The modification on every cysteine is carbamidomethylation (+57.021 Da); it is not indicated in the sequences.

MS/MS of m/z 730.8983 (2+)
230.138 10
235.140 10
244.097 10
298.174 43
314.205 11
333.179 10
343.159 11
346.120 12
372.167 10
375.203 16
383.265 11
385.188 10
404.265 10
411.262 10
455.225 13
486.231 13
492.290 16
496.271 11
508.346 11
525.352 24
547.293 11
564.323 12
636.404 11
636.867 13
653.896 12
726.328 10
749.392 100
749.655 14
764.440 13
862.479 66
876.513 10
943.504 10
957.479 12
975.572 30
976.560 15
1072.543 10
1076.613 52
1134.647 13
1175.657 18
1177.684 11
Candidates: {"GMPVTLIGEAVFAR": "99%"}
Mods: none; Formula: C66H109N17O18S; Error: -2.5 ppm; Intensity explained: 54%; Bonds covered: 7 of 13; Protein match: 6-phosphogluconate dehydrogenase, decarboxylating (Pgd, Q9DCD0); Observed mass: 1459.782 Da; Termini: one end was not made by the enzyme; Residues whose order the peaks leave open: G1-M2, G8-A10, V11-R14
Assigned peaks:
  298.174 int. PVT
  314.205 int. VTL
  375.203 y7 2+
  385.188 b4
  486.231 b5
  492.290 y4
  636.867 y12 2+
  749.392 y7
  862.479 y8
  975.572 y9
  1076.613 y10
  1175.657 y11

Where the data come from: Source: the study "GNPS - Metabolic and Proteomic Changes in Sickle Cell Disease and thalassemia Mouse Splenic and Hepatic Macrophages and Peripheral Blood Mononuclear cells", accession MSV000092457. This one is from Mus musculus. Sample conditions: material: spleen macrophages; health: beta-thalassemia; genotype: Hbbth3/+ (heterozygous beta1/beta2 globin deletion). Protein cleavage by trypsin. Instrument = timsTOF Pro 2.